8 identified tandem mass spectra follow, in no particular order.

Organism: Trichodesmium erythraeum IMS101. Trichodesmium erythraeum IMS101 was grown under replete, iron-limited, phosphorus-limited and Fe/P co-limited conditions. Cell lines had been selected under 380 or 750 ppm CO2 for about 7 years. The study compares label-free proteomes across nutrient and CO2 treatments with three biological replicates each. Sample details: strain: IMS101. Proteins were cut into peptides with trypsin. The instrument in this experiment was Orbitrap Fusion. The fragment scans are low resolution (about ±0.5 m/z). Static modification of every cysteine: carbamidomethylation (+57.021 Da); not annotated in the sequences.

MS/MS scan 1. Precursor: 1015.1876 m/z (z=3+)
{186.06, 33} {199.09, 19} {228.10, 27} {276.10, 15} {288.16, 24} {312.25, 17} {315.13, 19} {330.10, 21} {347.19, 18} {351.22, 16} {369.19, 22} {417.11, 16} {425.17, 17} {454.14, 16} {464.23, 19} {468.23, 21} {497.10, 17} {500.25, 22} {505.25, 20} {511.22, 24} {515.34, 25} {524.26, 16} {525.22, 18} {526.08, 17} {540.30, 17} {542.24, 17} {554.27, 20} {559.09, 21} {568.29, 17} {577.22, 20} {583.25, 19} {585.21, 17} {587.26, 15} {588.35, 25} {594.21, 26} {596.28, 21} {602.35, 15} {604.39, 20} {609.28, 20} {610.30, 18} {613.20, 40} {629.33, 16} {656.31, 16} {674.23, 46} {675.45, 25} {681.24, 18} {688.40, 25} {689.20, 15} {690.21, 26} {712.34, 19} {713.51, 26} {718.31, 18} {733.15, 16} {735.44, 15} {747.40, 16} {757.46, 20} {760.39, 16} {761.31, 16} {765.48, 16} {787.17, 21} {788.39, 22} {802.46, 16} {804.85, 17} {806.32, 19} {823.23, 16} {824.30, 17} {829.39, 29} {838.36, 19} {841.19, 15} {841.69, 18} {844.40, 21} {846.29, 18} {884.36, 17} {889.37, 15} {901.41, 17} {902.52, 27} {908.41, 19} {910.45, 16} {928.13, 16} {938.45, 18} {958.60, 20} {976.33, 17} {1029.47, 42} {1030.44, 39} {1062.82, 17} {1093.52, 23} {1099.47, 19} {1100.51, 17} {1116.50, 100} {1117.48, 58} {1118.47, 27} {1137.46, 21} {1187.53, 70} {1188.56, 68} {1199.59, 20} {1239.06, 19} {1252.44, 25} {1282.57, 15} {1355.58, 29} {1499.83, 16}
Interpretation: ANLENANLFEANLIESLASGANLSNANLR [90%]
Theoretical neutral mass: 3042.5370 Da; Error: +1.3 ppm; Protein match: Pentapeptide repeat (Tery_0401, Q119F7)
Annotated peaks: 288.16 -> y2 +LR | 587.26 -> y5 +NAN | 674.23 -> y6 +S | 901.41 -> y8 +NL | 1029.47 -> y10 +GA | 515.34 -> y10^2 | 186.06 -> b2 +AN | 542.24 -> b5 +LEN | 613.20 -> b6 +A | 656.31 -> y6-18 | 884.36 -> y8-17 | 525.22 -> b5-17 | 594.21 -> y12^2 or b11^2 | 1099.47 -> b10-17 or y11-17 | 1116.50 -> y11 or b10 | 1187.53 -> y12 or b11

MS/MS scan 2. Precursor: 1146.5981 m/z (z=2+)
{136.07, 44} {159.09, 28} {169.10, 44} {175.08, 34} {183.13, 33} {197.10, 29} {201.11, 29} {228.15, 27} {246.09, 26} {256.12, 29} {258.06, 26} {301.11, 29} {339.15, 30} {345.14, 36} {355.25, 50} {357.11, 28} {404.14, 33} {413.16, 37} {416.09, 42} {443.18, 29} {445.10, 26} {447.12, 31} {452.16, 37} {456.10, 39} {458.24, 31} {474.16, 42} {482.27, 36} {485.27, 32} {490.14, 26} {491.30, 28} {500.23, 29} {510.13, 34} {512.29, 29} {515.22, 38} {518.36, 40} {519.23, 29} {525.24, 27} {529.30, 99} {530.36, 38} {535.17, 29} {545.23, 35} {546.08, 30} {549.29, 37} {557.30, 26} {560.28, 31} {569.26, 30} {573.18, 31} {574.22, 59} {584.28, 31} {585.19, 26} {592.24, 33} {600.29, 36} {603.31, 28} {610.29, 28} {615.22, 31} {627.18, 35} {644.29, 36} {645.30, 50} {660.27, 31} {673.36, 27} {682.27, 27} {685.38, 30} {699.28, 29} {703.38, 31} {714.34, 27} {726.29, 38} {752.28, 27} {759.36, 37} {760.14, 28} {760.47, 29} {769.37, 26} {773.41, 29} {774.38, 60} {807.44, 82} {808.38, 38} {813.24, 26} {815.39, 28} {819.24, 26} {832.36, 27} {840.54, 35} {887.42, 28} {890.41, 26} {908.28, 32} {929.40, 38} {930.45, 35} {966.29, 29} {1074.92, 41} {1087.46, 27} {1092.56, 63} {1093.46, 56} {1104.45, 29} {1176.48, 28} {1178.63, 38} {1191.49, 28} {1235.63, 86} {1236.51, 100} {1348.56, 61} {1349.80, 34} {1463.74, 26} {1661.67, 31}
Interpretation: IPVGTYGQQIGEYLEDAGIIR [90%]
Theoretical neutral mass: 2291.1798 Da; Error: +0.8 ppm; Protein match: Endolytic murein transglycosylase (mltG, Q10WK7)
Annotated peaks: 175.08 -> y1 +R | 458.24 -> y4 +GII | 529.30 -> y5 +A | 644.29 -> y6 +D | 773.41 -> y7 +E | 1178.63 -> y10 +EYL | 1235.63 -> y11 +G | 1348.56 -> y12 +I | 1661.67 -> y15 +GQQ | 512.29 -> y5-17 | 183.13 -> a2 | 339.15 -> a4 | 603.31 -> a6 | 136.07 -> Y immonium | 530.36 -> y5 M+1

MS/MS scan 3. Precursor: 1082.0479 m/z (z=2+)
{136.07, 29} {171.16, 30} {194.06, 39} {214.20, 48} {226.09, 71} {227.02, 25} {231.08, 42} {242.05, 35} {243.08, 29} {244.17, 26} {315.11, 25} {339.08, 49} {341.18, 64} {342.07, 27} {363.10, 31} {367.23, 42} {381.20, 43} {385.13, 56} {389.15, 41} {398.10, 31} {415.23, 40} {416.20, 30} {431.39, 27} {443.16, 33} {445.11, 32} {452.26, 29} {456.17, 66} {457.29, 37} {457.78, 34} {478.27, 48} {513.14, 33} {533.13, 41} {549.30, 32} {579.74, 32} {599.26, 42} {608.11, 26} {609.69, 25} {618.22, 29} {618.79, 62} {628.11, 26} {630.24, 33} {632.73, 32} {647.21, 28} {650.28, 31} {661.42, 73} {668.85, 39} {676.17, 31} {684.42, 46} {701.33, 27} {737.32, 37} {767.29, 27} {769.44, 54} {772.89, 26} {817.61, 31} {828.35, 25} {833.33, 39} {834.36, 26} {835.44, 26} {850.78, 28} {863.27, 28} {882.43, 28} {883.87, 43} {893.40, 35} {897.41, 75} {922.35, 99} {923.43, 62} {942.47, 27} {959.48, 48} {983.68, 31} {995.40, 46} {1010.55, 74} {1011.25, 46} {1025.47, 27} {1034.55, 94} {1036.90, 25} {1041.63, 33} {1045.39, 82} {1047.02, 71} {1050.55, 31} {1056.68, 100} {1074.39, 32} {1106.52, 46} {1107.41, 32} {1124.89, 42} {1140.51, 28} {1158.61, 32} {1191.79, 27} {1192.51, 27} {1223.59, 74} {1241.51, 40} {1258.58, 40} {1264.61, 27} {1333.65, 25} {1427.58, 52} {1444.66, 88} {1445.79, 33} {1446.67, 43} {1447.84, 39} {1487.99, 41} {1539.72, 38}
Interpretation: DKAPTAQETFLQM(ox)AQAAGLR [90%]
Theoretical neutral mass: 2162.0790 Da; Error: +1.0 ppm; Protein match: Protein translocase subunit SecY (secY, Q110C5)
Annotated peaks: 833.33 -> y8 | 1074.39 -> y10 +LQ | 315.11 -> b3 +DKA | 513.14 -> b5 +PT | 942.47 -> b9 | 226.09 -> b2-18 | 834.36 -> y8 M+1

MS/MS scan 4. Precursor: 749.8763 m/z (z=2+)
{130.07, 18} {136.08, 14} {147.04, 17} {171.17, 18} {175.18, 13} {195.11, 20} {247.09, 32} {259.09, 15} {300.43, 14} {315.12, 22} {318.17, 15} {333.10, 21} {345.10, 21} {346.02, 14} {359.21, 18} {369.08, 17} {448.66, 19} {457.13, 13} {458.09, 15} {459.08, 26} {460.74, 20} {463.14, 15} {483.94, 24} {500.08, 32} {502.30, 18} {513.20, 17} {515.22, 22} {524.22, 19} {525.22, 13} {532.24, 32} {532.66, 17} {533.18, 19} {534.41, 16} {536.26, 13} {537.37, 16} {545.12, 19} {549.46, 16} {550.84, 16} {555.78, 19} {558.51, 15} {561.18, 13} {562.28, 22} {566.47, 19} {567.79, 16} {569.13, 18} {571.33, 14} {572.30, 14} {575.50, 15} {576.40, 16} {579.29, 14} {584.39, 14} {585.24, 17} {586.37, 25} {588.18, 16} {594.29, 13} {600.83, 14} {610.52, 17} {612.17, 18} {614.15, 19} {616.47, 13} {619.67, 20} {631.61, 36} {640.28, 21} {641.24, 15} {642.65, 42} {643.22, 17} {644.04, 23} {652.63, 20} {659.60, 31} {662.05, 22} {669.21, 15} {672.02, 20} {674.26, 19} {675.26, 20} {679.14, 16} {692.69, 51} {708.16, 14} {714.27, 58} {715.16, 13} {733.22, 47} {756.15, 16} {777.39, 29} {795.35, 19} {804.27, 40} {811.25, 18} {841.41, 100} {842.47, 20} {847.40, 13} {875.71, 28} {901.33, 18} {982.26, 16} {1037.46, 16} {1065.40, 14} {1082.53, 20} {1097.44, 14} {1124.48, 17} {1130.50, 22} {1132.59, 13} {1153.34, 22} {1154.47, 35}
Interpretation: VM(ox)VAQNEAGHLWK [95%]
Theoretical neutral mass: 1497.7398 Da; Error: -1.2 ppm; Protein match: YbjN domain-containing protein (Tery_3832, Q10XZ9)
Annotated peaks: 147.04 -> y1 +K | 333.10 -> y2 +W | 640.28 -> y5 +GHL | 1082.53 -> y9 | 1153.34 -> y10 +A | 247.09 -> b2 +VM(ox) | 545.12 -> b5 +VAQ | 130.07 -> y1-17 | 315.12 -> y2-18 | 841.41 -> b8-18 | 318.17 -> a3 | 842.47 -> b8-18 M+1

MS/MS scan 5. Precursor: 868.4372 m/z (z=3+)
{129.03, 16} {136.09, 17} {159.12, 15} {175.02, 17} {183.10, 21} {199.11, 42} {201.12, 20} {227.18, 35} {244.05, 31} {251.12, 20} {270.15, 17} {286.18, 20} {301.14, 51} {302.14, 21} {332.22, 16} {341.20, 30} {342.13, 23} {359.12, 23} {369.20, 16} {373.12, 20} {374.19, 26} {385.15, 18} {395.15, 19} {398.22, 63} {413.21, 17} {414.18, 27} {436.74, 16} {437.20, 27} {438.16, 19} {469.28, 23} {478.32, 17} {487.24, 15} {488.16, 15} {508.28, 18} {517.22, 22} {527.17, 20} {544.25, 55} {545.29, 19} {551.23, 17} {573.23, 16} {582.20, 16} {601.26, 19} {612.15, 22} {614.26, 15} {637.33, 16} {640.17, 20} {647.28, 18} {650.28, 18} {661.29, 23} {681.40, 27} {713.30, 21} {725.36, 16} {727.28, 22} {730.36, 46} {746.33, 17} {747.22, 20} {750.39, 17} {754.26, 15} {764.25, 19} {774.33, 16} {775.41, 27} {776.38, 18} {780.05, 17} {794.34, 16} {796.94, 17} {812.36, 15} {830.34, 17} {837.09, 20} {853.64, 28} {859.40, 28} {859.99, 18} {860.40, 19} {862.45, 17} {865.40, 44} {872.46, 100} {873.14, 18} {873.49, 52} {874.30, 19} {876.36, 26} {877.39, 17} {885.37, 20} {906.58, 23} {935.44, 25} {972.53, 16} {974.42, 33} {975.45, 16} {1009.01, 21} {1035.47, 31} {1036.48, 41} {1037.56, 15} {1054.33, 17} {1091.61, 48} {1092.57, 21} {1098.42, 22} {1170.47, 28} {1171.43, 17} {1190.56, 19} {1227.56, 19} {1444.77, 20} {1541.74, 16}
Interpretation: DQGLIEANDLNNSAIYPPAELFAK [90%]
Theoretical neutral mass: 2602.2915 Da; Error: -0.7 ppm; Protein match: Extracellular solute-binding protein, family 1 (Tery_2816, Q110T2)
Annotated peaks: 183.10 -> y3^2 +FAK | 478.32 -> y4 +L | 775.41 -> y7 +PAE | 872.46 -> y8 +P | 436.74 -> y8^2 | 1035.47 -> y9 +Y | 974.42 -> y18^2 | 244.05 -> b2 +DQ | 301.14 -> b3 +G | 414.18 -> b4 +L | 527.17 -> b5 +I | 727.28 -> b7 +EA | 129.03 -> y1-18 | 201.12 -> y2-17 | 661.29 -> y6-17 | 862.45 -> parent-18^3 | 136.09 -> Y immonium

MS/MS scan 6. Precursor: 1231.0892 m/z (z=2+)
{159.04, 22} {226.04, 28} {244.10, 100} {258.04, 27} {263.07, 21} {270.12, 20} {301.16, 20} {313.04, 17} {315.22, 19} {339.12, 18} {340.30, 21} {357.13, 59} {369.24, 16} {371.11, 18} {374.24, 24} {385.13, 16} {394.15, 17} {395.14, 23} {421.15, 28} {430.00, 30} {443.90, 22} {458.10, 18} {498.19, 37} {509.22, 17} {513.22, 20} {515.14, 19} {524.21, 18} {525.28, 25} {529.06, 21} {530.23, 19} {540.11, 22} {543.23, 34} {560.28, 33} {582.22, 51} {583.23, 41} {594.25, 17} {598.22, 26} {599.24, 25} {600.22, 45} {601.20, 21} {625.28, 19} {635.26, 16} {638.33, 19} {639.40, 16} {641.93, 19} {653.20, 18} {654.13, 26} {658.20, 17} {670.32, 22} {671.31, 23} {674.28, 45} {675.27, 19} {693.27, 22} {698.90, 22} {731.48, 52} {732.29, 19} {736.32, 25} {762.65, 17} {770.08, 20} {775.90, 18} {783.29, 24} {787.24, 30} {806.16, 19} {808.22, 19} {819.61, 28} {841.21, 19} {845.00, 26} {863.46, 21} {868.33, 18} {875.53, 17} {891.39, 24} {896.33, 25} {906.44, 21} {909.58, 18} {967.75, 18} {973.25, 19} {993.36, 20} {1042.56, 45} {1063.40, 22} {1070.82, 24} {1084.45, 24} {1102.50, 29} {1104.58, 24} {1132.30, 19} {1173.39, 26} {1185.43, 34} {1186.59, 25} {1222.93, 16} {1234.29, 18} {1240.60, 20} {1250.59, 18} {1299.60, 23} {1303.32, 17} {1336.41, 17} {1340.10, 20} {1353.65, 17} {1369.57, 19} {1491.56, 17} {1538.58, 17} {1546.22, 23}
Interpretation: ENLWGAELDALM(ox)ELEGNWGAVK [99%]
Theoretical neutral mass: 2460.1631 Da; Error: +0.3 ppm; Protein match: arsenite-transporting ATPase (Tery_0013, Q11AD6)
Annotated peaks: 374.24 -> y4 | 560.28 -> y5 +W | 674.28 -> y6 +N | 731.48 -> y7 +G | 1102.50 -> y10 +ELE | 625.28 -> y11^2 +M(ox) | 244.10 -> b2 +EN | 357.13 -> b3 +L | 543.23 -> b4 +W | 600.22 -> b5 +G | 671.31 -> b6 +A | 226.04 -> b2-18 | 339.12 -> b3-18 | 525.28 -> b4-18 | 582.22 -> b5-18 | 653.20 -> b6-18 | 783.29 -> b7-17 | 515.14 -> a4 | 159.04 -> W immonium | 601.20 -> b5 M+1 | 675.27 -> y6 M+1 | 732.29 -> y7 M+1

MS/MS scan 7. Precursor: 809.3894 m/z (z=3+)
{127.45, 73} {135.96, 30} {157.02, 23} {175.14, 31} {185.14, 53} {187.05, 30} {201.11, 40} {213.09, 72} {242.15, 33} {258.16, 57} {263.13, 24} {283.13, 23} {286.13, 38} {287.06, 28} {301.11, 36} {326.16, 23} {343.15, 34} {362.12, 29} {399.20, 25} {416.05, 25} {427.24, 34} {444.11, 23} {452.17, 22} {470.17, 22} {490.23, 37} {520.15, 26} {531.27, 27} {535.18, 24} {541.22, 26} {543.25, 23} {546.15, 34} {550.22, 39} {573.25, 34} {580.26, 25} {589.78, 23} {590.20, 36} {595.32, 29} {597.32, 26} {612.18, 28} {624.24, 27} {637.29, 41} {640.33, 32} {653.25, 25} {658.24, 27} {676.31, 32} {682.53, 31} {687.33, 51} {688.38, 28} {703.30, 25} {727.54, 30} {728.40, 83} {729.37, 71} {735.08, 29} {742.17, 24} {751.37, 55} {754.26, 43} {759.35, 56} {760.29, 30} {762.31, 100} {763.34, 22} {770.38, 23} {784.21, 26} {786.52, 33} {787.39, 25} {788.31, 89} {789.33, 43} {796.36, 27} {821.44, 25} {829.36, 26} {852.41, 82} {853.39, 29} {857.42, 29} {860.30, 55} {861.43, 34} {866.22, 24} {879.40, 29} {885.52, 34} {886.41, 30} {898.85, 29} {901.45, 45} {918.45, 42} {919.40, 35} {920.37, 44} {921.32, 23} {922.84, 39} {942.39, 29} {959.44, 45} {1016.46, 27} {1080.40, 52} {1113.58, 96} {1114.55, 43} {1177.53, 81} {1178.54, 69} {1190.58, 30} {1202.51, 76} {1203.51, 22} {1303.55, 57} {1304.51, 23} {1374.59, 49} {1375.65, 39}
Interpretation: LQANNTYDLSEPDLTNTLM(ox)TR [99%]
Theoretical neutral mass: 2425.1431 Da; Error: +1.3 ppm; Protein match: Carbohydrate-selective porin OprB (Tery_0838, Q117S3)
Annotated peaks: 175.14 -> y1 +R | 637.29 -> y5 | 751.37 -> y6 +N | 852.41 -> y7 +T | 1080.40 -> y9 +DL | 1177.53 -> y10 +P | 589.78 -> y10^2 | 754.26 -> y13^2 +LSE | 242.15 -> b2 +LQ | 427.24 -> b4 +AN | 541.22 -> b5 +N | 920.37 -> b8 +TYD | 580.26 -> y10-18^2 | 624.24 -> b6-18 | 1016.46 -> b9-17 | 829.36 -> b15-18^2 | 399.20 -> a4 | 157.02 -> y1-18 or b3^2 | 788.31 -> b14^2 or b7-17 | 135.96 -> Y immonium | 853.39 -> y7 M+1 | 921.32 -> b8 M+1 | 1178.54 -> y10 M+1

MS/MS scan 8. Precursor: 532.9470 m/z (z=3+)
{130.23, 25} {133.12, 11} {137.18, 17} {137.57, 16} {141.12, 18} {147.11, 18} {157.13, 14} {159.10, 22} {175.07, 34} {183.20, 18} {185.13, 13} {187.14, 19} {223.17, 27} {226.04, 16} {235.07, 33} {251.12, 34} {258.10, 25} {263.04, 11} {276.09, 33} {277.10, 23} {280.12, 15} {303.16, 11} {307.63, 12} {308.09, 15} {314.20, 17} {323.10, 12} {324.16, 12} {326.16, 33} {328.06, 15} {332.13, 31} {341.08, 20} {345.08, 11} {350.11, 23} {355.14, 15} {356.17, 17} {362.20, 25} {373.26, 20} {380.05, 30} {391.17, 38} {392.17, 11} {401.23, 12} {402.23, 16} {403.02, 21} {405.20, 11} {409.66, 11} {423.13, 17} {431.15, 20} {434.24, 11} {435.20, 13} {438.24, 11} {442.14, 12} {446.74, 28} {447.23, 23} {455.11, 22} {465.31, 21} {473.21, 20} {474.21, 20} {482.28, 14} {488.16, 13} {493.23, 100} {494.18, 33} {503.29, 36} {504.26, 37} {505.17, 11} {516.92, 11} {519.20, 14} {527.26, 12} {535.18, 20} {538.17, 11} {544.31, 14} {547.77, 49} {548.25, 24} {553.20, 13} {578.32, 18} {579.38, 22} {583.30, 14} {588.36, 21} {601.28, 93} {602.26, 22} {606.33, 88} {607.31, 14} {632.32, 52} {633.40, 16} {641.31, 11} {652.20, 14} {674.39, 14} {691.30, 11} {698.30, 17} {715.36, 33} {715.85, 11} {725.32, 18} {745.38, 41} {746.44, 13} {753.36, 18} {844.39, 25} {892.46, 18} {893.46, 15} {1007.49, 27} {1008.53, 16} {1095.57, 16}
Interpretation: HIELIFENPIDEK [99%]
Theoretical neutral mass: 1595.8195 Da; Error: -0.2 ppm; Protein match: Glycosyl transferase, group 1 (Tery_2168, Q113C3)
Annotated peaks: 147.11 -> y1 +K | 276.09 -> y2 +E | 391.17 -> y3 +D | 504.26 -> y4 +I | 601.28 -> y5 +P | 715.36 -> y6 +N | 844.39 -> y7 +E | 251.12 -> b2 +HI | 380.05 -> b3 +E | 493.23 -> b4 +L | 606.33 -> b5 +I | 753.36 -> b6 +F | 547.77 -> b9^2 +ENP | 258.10 -> y2-18 | 583.30 -> y5-18 | 362.20 -> b3-18 | 588.36 -> b5-18 | 223.17 -> a2 | 392.17 -> y3 M+1 | 494.18 -> b4 M+1 | 505.17 -> y4 M+1 | 602.26 -> y5 M+1 | 607.31 -> b5 M+1